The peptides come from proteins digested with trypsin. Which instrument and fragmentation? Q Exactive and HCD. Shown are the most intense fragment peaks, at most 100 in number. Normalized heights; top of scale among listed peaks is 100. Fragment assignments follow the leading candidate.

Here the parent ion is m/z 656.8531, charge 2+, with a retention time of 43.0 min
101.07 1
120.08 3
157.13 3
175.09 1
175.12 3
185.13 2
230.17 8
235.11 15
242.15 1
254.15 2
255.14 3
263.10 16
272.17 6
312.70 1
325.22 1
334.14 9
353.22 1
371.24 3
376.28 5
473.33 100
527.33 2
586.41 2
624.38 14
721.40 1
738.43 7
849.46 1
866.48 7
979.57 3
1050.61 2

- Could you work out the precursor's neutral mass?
  Taking the proton mass 1.00728 off the m/z and then multiplying by 2 gives 1311.692 Da.

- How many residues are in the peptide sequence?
  12 residues in total.

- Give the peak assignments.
  immonium Q 101.07
immonium F 120.08
internal AL-CO 157.13
y1 175.12
internal AL 185.13
a2 235.11
internal LQ 242.15
internal PGV 254.15
y2-NH3 255.14
b2 263.10
y2 272.17
y6++ 312.70
b3 334.14
internal PGVV 353.22
y3 371.24
y5 527.33
y6 624.38
y7-NH3 721.40
y7 738.43
y8-NH3 849.46
y8 866.48
y9 979.57
y10 1050.61

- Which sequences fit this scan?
  DFALQNPGVVPR
Confidence: confident, 99%

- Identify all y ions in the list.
  y1, y2, y3, y5, y6, y7, y8, y9 and y10.

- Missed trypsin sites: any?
  None present.